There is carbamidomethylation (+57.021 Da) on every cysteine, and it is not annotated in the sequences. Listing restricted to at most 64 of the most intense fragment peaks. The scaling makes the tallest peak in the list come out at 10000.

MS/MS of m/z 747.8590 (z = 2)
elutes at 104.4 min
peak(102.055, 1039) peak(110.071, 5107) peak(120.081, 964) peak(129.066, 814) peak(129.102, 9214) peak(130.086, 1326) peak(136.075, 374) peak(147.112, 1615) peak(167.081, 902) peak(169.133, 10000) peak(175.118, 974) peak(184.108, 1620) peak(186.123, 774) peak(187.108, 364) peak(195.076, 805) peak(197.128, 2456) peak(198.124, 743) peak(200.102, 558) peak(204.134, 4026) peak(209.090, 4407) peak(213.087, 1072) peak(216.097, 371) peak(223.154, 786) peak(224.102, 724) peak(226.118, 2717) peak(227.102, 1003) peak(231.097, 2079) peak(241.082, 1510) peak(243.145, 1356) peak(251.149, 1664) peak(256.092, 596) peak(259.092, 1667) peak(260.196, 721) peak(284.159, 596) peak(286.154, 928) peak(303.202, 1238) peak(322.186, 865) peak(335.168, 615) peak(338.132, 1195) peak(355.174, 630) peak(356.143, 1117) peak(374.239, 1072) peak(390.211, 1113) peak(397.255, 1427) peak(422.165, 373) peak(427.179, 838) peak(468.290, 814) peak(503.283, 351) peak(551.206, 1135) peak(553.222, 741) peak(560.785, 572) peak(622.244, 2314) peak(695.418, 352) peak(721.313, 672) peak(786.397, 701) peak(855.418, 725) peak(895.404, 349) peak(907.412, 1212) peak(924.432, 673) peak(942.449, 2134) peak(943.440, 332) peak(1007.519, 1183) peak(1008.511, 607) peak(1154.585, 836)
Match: NKFGS(ph)ADNIAHLK (confidence 99%)
Modified residues: phosphorylation on S5
Chemical formula: C62H100N19O22P
Calculated mass: 1493.7028 Da
Mass error: +0.4 ppm
Intensity explained: 32%
Order not shown by the fragments: N1-K2, G4-D7, N8-I9
Interpreted peaks: 110.071 imm(H), 120.081 imm(F), 129.102 y1-H2O, 130.086 y1-NH3, 147.112 y1, 226.118 b2-NH3, 243.145 b2, 260.196 y2, 322.186 int IAH, 390.211 b3, 397.255 y3, 468.290 y4, 695.418 y6, 1007.519 y10-H3PO4, 1154.585 y11-H3PO4

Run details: The sample comes from Homo sapiens. Sample conditions: health: multiple myeloma; strain: MM.1S; extract: phosphopeptide enrichment (Fe3+-IMAC). Proteins were subjected to digestion with trypsin. The peptide ions were fragmented by HCD; the mass spectrometer was Q Exactive Plus.